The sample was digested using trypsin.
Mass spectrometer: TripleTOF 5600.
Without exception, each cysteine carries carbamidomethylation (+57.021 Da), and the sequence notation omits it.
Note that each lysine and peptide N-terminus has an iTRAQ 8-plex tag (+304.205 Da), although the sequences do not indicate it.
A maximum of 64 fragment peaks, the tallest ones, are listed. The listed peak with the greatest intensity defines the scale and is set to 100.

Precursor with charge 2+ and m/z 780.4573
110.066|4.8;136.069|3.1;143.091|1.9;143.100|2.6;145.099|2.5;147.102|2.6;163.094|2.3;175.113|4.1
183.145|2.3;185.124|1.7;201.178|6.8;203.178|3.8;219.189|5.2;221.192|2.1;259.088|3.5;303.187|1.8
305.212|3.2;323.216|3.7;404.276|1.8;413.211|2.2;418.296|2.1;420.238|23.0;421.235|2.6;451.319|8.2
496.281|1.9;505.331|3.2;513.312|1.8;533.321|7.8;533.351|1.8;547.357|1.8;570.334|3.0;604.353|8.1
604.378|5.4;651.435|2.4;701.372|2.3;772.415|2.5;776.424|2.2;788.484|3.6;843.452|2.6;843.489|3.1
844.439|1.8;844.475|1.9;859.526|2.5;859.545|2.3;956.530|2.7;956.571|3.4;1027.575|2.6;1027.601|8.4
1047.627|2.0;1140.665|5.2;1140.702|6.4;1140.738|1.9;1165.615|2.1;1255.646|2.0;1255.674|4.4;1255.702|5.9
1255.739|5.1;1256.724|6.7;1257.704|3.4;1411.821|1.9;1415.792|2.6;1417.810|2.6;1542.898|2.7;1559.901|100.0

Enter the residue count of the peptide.
It contains 12 residues.

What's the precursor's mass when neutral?
With 1.00728 as the proton mass, (m/z − 1.00728) × 2 = 1558.900 Da.

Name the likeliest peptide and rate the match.
* DIAIAAMGPIQR, probability 0.99

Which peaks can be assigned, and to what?
420.238: b1+, 604.353: b3+, 533.321: b2+, 1140.665: y11+, 788.484: b5+, 1257.704: b10+, 305.212: intact tag, 505.331: a2+, 570.334: y5+, 956.530: y9+, 843.452: y8+, 1027.575: y10+, 859.526: b6+, 772.415: y7+, 701.372: y6+, 496.281: y4-NH3+, 513.312: y4+